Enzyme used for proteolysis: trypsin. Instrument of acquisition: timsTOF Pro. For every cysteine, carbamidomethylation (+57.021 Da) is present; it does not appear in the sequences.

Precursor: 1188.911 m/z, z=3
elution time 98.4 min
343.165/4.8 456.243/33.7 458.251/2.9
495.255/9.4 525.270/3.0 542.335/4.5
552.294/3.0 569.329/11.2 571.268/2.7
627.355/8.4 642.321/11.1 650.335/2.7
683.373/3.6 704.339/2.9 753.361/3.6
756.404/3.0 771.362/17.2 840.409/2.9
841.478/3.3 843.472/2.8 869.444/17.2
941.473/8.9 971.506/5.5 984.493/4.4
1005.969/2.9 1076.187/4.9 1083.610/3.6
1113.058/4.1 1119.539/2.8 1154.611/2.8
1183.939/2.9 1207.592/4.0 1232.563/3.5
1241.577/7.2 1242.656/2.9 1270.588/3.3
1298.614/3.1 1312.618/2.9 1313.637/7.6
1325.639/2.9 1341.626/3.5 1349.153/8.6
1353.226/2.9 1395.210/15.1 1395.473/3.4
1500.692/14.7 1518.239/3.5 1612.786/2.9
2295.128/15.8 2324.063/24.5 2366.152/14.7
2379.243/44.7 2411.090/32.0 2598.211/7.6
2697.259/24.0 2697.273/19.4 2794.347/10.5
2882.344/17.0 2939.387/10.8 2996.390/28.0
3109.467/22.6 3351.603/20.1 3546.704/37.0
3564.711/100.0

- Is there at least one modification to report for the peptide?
  No, none to report.

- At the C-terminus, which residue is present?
  Lysine (K)

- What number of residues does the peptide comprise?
  32 amino acid residues.

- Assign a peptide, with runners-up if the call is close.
  - NVELLGGWTLASPEREDVQEAAEEAVEFFNSK, confident, 99%

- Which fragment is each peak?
  3564.711: p; 456.243: b4; 2411.090: y21; 2996.390: y27; 2324.063: y20; 3109.467: y28; 3351.603: y30; 771.362: y6; 869.444: b8; 2882.344: y25; 2295.128: b21; 2366.152: b22; 569.329: b5; 642.321: y5; 2939.387: y26; 2794.347: b26; 495.255: y4; 941.473: y8; 1241.577: y22(2+); 343.165: b3; 683.373: b7; 753.361: y6-H2O; 1232.563: y22-H2O(2+); 1341.626: y12; 1270.588: y11; 552.294: b5-NH3; 840.409: y15-H2O(2+); 1312.618: b24(2+); 1154.611: b11